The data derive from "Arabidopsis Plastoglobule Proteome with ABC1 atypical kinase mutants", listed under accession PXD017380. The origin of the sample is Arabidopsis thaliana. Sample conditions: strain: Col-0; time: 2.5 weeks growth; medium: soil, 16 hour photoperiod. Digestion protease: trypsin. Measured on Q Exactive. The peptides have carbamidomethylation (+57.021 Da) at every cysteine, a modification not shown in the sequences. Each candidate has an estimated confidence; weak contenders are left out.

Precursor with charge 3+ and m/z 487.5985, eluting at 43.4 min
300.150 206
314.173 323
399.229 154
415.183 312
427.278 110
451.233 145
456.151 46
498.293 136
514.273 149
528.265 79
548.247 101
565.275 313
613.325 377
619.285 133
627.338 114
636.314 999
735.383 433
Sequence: VVDLADIVANNW[Trp->Kynurenin]K 85%
Mods: oxidation to kynurenine on W12; Calculated monoisotopic mass: 1459.7671 Da; Mass error: +4.5 ppm; Backbone bonds with an ion: 7 of 12; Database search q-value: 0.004
Peak labels:
| m/z | ion |
|---|---|
| 314.173 | b3 |
| 399.229 | internal-VDLA |
| 415.183 | internal-DLAD |
| 451.233 | y3 |
| 498.293 | b5 |
| 548.247 | y4-NH3 |
| 565.275 | y4 |
| 613.325 | b6 |
| 619.285 | y5-NH3 |
| 636.314 | y5 |
| 735.383 | y6 |